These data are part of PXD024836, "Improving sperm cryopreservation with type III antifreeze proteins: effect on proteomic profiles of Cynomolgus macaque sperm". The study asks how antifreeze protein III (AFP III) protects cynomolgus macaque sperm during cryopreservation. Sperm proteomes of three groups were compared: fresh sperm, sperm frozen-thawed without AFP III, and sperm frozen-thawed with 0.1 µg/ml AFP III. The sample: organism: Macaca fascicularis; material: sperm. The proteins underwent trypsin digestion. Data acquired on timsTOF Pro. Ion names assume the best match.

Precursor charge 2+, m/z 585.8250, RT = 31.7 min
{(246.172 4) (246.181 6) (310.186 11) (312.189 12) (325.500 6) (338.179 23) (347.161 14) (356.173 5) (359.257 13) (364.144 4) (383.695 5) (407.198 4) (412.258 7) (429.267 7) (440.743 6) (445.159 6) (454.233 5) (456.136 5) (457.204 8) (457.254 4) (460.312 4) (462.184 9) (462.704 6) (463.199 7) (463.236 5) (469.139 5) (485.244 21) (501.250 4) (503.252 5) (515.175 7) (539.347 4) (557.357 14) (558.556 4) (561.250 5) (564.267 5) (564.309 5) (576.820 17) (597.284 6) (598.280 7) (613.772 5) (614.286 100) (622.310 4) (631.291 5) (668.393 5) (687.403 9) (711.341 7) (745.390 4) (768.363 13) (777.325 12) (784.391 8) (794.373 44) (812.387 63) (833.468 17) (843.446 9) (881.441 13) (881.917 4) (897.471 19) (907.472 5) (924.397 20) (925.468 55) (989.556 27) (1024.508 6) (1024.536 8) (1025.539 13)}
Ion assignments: no assignments
Best hit: no reliable match